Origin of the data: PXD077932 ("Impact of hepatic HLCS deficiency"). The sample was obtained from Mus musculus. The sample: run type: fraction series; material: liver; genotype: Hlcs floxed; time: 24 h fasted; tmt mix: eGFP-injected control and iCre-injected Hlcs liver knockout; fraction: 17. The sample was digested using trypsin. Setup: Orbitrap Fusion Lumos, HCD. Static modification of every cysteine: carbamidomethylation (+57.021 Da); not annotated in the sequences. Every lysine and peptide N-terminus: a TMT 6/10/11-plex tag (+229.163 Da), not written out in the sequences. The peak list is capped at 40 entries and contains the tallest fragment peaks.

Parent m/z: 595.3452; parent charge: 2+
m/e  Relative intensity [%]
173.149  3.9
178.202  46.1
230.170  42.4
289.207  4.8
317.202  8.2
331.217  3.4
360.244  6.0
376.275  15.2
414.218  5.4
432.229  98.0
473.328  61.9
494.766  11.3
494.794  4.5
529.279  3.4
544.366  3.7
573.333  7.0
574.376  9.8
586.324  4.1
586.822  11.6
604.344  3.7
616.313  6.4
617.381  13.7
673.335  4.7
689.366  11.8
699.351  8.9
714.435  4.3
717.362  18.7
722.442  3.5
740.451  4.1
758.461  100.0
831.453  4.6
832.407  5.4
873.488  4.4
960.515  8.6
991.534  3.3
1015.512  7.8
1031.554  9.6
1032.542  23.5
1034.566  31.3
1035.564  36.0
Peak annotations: 376.275 is y1 +K; 473.328 is y2 +P; 574.376 is y3 +T; 758.461 is y5 +PS; 873.488 is y6 +D; 317.202 is b1 +S; 432.229 is b2 +D; 529.279 is b3 +P; 616.313 is b4 +S; 717.362 is b5 +T; 740.451 is y5-H2O; 414.218 is b2-H2O; 699.351 is b5-H2O; 289.207 is a1; 689.366 is a5; 230.170 is tag ion
Sequences that fit: {"SDPSTPK": "99%"}
Calculated mass: 1188.6756 Da
Share of listed intensity explained: 61%
Bonds covered: 6 of 6
From protein: Ribosomal L1 domain-containing protein 1 (Rsl1d1, Q8BVY0)
Residues: 381-387